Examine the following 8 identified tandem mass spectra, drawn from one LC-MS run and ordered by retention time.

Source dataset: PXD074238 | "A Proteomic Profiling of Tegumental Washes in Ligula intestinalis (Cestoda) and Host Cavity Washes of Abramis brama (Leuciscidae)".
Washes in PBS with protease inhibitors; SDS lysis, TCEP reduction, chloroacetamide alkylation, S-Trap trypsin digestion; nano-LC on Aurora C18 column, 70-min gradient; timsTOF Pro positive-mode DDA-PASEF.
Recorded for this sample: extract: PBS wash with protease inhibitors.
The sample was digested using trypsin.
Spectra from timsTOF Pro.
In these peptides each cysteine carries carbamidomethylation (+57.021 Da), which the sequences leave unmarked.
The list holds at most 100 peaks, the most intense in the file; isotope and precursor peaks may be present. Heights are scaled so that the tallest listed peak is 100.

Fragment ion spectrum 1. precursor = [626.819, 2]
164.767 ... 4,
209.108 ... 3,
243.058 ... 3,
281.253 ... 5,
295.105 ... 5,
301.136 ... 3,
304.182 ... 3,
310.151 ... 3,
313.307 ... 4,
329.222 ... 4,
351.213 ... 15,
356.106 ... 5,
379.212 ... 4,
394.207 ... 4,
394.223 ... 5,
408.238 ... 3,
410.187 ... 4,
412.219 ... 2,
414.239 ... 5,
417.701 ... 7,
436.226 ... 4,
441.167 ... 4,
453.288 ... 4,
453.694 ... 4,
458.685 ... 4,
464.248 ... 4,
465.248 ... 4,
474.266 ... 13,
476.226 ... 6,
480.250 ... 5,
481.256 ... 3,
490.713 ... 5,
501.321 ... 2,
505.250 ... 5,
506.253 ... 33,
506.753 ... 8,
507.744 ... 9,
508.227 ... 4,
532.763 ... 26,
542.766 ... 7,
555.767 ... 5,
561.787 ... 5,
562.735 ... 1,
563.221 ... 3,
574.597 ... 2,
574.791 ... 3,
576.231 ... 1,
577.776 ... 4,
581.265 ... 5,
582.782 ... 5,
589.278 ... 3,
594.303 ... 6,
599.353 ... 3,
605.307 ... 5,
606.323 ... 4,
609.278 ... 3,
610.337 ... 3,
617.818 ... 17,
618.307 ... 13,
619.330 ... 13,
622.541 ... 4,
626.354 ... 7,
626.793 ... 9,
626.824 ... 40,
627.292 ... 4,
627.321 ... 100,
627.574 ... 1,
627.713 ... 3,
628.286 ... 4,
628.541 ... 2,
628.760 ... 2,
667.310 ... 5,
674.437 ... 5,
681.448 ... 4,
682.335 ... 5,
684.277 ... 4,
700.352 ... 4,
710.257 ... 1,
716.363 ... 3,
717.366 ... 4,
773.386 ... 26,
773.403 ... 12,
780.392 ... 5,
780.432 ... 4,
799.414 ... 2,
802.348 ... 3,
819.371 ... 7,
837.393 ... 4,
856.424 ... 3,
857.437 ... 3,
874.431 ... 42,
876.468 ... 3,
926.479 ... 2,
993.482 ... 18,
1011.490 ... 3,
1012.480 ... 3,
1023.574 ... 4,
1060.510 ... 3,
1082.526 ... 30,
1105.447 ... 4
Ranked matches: {"AVAHTGNQGIER": "firm"}
Modified residues: none
Calculated monoisotopic mass: 1251.6320 Da
Fragment assignments:
int(AHT) 310.151
a4 351.213
b4 379.212
b9-NH3^2 410.187
y4 474.266
b5 480.250
b5 iso1 481.256
y9^2 506.253
y9^2 iso1 506.753
y10-H2O^2 532.763
y11-NH3^2 582.782
precursor-H2O^2 617.818
precursor-NH3^2 618.307
precursor^2 626.824
y6 716.363
y7 773.386
b9-NH3 819.371
y8-H2O 856.424
y8 874.431
y9-H2O 993.482
y9 1011.490
b11-H2O 1060.510
y10 1082.526

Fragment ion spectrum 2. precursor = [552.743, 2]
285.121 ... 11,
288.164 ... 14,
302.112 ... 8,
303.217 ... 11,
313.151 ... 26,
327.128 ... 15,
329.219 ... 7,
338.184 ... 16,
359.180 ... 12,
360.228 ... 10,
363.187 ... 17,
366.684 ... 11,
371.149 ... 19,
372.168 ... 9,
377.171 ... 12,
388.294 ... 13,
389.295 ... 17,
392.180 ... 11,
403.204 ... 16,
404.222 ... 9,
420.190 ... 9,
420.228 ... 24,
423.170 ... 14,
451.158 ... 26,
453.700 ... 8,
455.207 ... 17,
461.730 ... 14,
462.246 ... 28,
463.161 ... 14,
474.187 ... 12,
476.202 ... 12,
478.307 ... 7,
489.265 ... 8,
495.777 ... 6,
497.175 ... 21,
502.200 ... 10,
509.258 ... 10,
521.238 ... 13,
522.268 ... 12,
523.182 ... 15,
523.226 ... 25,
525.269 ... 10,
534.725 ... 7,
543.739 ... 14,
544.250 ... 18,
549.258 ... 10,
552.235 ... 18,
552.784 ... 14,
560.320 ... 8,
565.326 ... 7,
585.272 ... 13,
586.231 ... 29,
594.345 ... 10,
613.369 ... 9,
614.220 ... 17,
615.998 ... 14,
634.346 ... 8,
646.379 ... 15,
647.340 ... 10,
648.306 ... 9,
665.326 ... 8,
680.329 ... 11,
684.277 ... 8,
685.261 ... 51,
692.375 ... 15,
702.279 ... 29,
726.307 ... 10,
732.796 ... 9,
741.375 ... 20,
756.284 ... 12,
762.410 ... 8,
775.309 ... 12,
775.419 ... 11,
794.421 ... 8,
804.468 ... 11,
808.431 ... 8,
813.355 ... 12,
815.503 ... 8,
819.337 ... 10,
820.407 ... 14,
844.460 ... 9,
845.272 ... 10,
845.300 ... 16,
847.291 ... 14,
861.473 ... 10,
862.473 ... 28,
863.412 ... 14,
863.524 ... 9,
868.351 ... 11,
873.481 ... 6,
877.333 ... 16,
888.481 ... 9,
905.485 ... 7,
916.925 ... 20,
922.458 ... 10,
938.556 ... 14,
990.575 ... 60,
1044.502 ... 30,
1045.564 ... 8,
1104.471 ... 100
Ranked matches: {"(pyro)-QSDHYACIK": "good"}
Modified residues: cyclisation to pyroglutamate on the N-terminus
Calculated monoisotopic mass: 1103.4706 Da
Fragment assignments:
y3-NH3 403.204
y3 420.228
b4 451.158
precursor-H2O^2 543.739
a5 586.231
b5 614.220
b6 685.261
b7 845.300

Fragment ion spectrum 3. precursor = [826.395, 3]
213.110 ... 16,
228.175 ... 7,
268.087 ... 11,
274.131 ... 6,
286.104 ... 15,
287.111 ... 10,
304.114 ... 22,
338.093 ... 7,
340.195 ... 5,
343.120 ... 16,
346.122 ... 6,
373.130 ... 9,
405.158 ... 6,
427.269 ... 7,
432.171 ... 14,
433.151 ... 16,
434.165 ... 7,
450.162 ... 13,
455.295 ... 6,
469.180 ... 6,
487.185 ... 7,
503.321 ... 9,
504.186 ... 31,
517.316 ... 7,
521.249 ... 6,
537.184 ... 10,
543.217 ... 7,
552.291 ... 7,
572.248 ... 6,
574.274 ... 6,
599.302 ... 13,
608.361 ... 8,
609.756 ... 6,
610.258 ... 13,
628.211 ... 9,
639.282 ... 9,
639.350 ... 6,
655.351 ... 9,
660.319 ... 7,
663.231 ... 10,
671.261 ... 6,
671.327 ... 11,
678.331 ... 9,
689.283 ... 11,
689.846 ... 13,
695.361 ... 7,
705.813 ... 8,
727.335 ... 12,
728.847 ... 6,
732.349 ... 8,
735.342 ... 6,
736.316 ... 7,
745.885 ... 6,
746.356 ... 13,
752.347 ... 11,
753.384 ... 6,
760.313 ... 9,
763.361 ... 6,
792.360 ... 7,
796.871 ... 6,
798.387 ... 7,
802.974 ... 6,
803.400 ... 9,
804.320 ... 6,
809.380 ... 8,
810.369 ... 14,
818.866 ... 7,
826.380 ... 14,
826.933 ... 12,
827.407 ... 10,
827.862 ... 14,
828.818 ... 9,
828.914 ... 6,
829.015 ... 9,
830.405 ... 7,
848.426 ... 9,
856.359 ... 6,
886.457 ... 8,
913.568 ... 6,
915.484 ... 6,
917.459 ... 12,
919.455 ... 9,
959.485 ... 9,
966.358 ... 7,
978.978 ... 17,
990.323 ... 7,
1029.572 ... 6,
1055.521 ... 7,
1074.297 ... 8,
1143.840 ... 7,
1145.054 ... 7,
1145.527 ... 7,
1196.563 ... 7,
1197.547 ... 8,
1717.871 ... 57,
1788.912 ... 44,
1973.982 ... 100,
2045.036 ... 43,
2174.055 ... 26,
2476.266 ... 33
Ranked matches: {"STDEAGQALLNTGHYASEEVKEK": "good"}
Modified residues: none
Calculated monoisotopic mass: 2476.1718 Da
Fragment assignments:
b3-H2O 286.104
b3 304.114
int(TDE) 346.122
a4 405.158
b4 433.151
y4 503.321
b5 504.186
b7-H2O 671.261
b7 689.283
y13^2 746.356
b8 760.313
y7 848.426
b9-NH3 856.359
y16-NH3^2 886.457
y8 919.455
y18-NH3^2 978.978
y21^2 1145.054
y15 1717.871
y16 1788.912
y18 1973.982
y19 2045.036
y20 2174.055

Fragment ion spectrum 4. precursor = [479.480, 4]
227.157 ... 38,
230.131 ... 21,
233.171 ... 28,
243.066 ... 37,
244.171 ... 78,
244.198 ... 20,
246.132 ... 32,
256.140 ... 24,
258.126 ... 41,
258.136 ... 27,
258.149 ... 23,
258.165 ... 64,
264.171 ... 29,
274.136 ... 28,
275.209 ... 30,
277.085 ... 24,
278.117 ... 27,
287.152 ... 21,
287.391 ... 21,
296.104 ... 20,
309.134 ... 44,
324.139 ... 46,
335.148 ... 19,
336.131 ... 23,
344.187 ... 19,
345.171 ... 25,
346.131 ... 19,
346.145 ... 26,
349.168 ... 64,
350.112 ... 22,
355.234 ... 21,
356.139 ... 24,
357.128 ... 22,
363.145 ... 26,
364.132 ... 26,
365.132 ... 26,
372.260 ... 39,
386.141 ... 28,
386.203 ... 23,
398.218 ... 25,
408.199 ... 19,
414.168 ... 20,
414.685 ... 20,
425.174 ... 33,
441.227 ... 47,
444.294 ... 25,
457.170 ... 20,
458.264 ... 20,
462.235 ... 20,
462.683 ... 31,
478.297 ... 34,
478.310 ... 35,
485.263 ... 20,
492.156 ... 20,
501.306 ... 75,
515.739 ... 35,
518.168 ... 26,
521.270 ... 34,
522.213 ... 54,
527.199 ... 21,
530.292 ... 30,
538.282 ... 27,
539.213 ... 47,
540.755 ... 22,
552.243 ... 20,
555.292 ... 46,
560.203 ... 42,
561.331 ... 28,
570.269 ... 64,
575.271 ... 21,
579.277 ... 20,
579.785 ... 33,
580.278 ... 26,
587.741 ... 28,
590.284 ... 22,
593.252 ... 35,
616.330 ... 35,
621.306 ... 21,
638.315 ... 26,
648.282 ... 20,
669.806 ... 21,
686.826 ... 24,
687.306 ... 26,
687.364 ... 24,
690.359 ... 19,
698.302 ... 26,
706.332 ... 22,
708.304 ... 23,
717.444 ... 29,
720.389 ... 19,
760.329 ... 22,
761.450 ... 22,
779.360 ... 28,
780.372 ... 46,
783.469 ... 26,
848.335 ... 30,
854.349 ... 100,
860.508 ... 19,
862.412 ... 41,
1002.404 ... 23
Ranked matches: {"AWVWNTHADFADEKPK": "good"}
Modified residues: none
Calculated monoisotopic mass: 1913.9060 Da
Fragment assignments:
a2 230.131
b2 258.126
y6^2 344.187
y3-NH3 355.234
y3 372.260
y4 501.306
y10-H2O^2 570.269
y10^2 579.277
b15^3 590.284
y5 616.330
y11-NH3^2 621.306
y12^2 686.826
y6 687.364

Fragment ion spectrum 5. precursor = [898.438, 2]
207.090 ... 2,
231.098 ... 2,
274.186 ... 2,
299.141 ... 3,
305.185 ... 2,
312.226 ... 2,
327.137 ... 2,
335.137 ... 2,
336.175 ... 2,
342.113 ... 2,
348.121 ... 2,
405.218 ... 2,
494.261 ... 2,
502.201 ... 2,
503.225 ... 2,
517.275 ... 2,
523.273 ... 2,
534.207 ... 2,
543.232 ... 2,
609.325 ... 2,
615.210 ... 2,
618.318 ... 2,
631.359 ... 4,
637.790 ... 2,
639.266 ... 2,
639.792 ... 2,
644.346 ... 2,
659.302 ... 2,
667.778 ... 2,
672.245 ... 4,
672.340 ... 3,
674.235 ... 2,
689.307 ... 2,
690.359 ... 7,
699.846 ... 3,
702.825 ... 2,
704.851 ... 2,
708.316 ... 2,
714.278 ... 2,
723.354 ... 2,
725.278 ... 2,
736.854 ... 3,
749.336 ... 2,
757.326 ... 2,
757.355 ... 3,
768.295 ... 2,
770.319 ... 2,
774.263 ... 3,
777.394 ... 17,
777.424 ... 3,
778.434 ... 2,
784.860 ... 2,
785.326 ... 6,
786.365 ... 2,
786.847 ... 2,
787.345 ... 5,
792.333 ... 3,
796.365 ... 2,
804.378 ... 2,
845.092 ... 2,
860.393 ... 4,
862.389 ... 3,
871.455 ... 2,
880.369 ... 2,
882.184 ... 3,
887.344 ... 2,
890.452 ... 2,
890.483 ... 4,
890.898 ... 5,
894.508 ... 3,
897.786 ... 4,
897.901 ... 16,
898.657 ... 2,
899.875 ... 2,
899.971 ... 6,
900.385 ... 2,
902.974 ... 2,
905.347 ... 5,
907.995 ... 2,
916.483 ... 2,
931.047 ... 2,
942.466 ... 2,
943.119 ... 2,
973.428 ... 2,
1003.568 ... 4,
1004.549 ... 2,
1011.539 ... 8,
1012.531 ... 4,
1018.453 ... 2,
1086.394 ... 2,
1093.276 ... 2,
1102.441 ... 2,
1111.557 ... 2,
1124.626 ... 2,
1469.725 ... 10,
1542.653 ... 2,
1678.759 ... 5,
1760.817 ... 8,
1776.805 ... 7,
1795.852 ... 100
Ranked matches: {"YYAGGCLPHFIQDVR": "good"}
Modified residues: only the fixed ones
Calculated monoisotopic mass: 1794.8512 Da
Fragment assignments:
y2 274.186
a2 299.141
b2 327.137
y4 517.275
b6 672.245
y12^2 699.846
y6 777.424
y6 iso1 778.434
b7 785.326
y8 1011.539
y9 1124.626
y13 1469.725
precursor 1795.852

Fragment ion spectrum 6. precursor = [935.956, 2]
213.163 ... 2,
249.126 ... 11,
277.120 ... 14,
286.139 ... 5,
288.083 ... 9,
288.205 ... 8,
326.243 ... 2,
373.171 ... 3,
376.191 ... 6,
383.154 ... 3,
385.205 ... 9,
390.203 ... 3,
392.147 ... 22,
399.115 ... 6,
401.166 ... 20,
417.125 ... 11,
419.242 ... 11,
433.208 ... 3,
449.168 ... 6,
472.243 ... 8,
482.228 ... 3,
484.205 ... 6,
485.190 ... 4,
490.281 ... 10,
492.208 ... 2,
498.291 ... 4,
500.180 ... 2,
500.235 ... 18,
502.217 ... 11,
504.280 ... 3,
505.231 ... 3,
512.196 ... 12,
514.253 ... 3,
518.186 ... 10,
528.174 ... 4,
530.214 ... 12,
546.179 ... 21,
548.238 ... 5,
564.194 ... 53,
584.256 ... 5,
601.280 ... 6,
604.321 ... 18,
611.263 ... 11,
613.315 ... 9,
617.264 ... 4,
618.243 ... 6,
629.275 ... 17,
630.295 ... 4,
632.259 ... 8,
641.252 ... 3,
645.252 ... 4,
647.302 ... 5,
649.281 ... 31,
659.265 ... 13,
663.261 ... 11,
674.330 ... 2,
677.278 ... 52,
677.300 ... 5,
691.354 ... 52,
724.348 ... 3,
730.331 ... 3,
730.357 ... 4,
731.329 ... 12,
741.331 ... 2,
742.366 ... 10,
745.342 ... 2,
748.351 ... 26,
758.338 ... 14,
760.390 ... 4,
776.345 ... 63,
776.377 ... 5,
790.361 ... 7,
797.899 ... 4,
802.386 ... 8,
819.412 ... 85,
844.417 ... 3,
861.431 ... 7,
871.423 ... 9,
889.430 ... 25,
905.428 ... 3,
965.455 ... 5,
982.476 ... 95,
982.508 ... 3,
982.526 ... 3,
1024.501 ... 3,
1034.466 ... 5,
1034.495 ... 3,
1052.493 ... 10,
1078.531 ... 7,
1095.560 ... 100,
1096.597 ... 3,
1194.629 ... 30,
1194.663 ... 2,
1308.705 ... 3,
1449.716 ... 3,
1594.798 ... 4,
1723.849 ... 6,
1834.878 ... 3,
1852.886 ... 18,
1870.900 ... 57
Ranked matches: {"FEDGDLVLFQSNAM(ox)LR": "firm"}
Modified residues: oxidation on M14
Calculated monoisotopic mass: 1869.8931 Da
Fragment assignments:
a2 249.126
b2 277.120
int(GDL) 286.139
int(DGD) 288.083
y2 288.205
int(LVL) 326.243
b3 392.147
int(DGDL) 401.166
int(EDGD) 417.125
b4 449.168
b5-H2O 546.179
b5 564.194
a6 649.281
b6-H2O 659.265
b6 677.278
a7 748.351
b7-H2O 758.338
b7 776.345
y14^2 797.899
a8 861.431
b8-H2O 871.423
b8 889.430
y8-NH3 965.455
y8 982.476
y9-NH3 1078.531
y9 1095.560
y10 1194.629
y14 1594.798
y15 1723.849
precursor 1870.900

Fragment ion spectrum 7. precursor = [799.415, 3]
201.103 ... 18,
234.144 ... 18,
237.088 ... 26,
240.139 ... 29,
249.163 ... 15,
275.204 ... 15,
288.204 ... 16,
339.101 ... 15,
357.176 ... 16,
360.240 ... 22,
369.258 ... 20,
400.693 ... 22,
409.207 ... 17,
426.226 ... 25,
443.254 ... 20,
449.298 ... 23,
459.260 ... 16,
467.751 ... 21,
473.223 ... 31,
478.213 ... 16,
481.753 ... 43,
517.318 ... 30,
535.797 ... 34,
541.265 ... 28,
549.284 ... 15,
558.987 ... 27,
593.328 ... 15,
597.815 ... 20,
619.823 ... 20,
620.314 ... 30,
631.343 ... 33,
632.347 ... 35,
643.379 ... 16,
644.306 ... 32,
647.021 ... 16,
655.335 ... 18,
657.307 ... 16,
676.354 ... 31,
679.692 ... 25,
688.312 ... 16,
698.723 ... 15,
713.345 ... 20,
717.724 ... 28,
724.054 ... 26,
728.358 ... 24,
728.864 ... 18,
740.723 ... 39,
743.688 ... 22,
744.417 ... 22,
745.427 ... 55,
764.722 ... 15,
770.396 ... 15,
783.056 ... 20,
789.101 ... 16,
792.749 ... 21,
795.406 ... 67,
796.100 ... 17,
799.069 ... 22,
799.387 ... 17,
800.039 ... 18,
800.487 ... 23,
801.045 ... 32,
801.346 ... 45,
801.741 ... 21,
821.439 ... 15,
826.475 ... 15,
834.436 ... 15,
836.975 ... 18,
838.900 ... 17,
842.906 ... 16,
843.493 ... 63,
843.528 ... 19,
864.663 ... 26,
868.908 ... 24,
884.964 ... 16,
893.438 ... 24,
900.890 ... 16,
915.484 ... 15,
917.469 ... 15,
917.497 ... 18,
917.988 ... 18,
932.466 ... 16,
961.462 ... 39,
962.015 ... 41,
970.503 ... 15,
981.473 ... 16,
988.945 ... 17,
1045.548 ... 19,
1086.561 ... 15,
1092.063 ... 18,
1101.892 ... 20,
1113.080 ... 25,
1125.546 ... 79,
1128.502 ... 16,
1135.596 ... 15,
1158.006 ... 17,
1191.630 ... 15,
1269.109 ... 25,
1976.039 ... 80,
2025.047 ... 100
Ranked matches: {"NNIQHAGVQYILDSVIDQLQK": "good"}
Modified residues: none
Calculated monoisotopic mass: 2395.2496 Da
Fragment assignments:
b8-NH3^2 409.207
b9-NH3^2 473.223
b9^2 481.753
b11^2 619.823
y5 631.343
b12^2 676.354
y6 744.417
y7-NH3 826.475
b8 834.436
y7 843.493
b17-NH3^2 932.466
y9 1045.548
b10 1125.546

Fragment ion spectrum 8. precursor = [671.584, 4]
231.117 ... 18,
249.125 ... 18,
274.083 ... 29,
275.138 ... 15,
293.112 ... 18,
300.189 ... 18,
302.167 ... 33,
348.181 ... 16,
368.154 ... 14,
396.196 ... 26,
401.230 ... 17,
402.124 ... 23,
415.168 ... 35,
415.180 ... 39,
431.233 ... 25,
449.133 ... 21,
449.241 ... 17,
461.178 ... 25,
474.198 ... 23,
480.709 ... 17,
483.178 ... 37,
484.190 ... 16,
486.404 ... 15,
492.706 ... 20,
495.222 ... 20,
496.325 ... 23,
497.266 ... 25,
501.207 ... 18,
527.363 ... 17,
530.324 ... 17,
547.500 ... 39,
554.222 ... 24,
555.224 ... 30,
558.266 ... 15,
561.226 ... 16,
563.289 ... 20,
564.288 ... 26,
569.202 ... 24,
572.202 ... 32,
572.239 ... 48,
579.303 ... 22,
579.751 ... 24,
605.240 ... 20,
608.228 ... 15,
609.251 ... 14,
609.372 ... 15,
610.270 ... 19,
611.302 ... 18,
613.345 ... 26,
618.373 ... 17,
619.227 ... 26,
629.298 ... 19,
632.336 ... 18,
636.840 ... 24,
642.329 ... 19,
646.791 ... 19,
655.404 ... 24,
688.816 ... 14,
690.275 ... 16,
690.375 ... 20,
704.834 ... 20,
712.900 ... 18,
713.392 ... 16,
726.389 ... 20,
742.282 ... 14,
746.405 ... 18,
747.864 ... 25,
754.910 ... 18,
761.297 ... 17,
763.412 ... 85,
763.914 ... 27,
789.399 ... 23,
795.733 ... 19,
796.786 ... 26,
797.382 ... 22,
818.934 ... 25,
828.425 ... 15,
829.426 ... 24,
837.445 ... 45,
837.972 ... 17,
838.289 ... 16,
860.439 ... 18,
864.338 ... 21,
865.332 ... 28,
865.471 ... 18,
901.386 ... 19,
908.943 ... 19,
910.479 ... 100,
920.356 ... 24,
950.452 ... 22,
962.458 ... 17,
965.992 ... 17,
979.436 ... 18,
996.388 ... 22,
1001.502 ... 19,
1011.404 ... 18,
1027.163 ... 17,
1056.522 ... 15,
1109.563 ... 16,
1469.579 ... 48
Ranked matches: {"EQQDAYEFFTSLVDQLDEHLKK": "good"}
Modified residues: none
Calculated monoisotopic mass: 2682.2813 Da
Fragment assignments:
int(SLV) 300.189
b3-H2O 368.154
int(FTSL) 449.241
b4-H2O 483.178
int(LDEH) 495.222
y8-NH3^2 497.266
b5-H2O 554.222
y9^2 563.289
b5 572.239
y12^2 712.900
y13-NH3^2 754.910
y13^2 763.412
y13^2 iso1 763.914
y14-NH3^2 828.425
b7 864.338
y7-NH3 865.471
y15^2 910.479
y16-H2O^2 965.992
b8 1011.404
y17^2 1056.522